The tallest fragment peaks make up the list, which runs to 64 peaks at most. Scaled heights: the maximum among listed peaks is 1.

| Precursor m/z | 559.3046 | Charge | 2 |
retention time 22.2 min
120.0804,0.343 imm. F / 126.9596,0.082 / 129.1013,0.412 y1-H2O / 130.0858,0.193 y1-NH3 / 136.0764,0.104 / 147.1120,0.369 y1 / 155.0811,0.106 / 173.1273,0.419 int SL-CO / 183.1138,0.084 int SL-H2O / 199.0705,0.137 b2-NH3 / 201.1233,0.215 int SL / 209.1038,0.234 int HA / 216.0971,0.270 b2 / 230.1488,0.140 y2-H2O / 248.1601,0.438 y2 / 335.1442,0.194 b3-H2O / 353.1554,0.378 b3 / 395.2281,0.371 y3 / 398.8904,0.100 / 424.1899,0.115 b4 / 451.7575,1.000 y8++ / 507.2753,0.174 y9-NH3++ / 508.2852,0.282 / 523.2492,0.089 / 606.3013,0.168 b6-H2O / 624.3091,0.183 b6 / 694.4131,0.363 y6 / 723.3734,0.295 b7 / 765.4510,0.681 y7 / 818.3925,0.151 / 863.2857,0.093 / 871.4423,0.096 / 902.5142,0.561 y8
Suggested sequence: SQHASLVFTK (high, 99%)
PTMs: none; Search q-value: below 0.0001; Order not shown by the fragments: S1-Q2, S5-L6

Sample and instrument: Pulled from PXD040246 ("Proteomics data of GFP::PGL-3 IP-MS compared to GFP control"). The biological source of the sample is Caenorhabditis elegans. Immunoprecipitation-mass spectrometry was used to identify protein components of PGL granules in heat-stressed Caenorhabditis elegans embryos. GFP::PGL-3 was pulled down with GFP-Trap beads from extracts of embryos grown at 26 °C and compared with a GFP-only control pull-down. For digestion, trypsin was used. Instrument and fragmentation method: Orbitrap Exploris 480, HCD.